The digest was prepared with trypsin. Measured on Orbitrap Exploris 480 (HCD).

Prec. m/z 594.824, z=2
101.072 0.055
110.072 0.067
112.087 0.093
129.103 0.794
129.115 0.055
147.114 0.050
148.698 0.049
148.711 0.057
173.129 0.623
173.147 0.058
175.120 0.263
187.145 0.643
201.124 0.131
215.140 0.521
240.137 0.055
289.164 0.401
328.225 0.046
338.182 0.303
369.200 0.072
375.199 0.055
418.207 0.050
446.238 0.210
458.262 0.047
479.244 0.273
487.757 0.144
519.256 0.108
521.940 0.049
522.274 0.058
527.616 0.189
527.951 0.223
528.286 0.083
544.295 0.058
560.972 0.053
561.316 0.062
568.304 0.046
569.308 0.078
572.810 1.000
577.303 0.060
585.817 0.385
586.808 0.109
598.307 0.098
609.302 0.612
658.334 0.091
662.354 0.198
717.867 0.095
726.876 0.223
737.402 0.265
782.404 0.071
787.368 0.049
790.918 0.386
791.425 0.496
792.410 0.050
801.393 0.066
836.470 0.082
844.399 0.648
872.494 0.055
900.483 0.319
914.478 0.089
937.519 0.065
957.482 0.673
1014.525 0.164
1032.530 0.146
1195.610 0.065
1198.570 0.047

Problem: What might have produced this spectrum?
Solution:
#1 TLLGERTEGGR - 99%

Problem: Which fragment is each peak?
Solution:
  175.12 y1 +R
  289.16 y3 +GG
  418.21 y4 +E
  519.26 y5 +T
  338.18 y6++ +R
  487.76 y9++ +LGE
  544.30 y10++ +L
  215.14 b2 +TL
  328.23 b3 +L
  900.48 b8
  1014.53 b10 +GG
  658.33 y6-NH3
  787.37 y7-NH3
  844.40 y8-NH3
  187.15 a2
  585.82 p-H2O++
  112.09 imm R-NH3
  129.12 imm R
Looks chimeric with: TVKEKEETVKYAAER (3+, m/z 594.32): b2 201.12, y3 375.20, y4 446.24, b4 458.26, y5 609.30, y6 737.40, y7 836.47, y8 937.52